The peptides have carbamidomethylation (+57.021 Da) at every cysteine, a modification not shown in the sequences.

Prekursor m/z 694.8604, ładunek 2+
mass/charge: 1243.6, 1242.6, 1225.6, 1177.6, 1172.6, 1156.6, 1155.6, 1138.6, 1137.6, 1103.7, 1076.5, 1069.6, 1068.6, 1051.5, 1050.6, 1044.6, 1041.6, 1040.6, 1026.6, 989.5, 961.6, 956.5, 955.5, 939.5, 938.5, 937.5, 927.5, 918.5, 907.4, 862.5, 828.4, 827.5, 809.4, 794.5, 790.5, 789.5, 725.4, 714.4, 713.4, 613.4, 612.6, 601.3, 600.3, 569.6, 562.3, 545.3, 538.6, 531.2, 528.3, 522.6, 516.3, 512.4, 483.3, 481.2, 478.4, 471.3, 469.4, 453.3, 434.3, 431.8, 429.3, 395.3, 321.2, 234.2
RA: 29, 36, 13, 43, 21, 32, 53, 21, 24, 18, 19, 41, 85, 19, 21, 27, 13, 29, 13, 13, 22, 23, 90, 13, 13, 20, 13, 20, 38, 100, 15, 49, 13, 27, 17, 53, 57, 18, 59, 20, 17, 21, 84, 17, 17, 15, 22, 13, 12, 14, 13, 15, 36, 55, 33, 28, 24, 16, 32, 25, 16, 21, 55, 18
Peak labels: 234.2 (y2); 321.2 (y3); 395.3 (y7²⁺); 434.3 (y4); 453.3 (b4-H2O); 471.3 (b4); 478.4 (b8²⁺); 545.3 (y5-NH3); 562.3 (y5); 600.3 (b5); 601.3 (b5 13C); 713.4 (b6); 714.4 (b6 13C); 789.5 (y7); 790.5 (y7 13C); 809.4 (b7-H2O); 827.5 (b7); 828.4 (b7 13C); 918.5 (y8); 927.5 (a8); 937.5 (b8-H2O); 955.5 (b8); 956.5 (b8 13C); 989.5 (y9); 1040.6 (a9); 1050.6 (b9-H2O); 1068.6 (b9); 1069.6 (b9 13C); 1103.7 (y10); 1137.6 (b10-H2O); 1155.6 (b10); 1156.6 (b10 13C); 1225.6 (b11-NH3); 1242.6 (b11); 1243.6 (b11 13C)
Leading candidate: ERNAEINQLSSK
Posterior probability: 0.99
Modified residues: none; Formula: C56H97N19O22; Error: +0.5 ppm; Cleavages seen: 10 of 11; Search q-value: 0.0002; Neutral mass: 1387.706 Da

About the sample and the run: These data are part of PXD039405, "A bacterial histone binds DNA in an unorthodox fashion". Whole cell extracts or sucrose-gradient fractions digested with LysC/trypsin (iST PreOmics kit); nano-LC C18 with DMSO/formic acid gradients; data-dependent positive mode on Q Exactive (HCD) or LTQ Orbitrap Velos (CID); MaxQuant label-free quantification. Experimental condition: organism: Bdellovibrio bacteriovorus; material: cells; extract: sucrose gradient top fraction (soluble cytosolic proteins); method: LTQ Orbitrap Velos, CID, 120 min stepped gradient. Peptides were produced with trypsin as the protease. Fragmentation | CID. Fragments were measured at unit resolution, so match them within 0.5 m/z.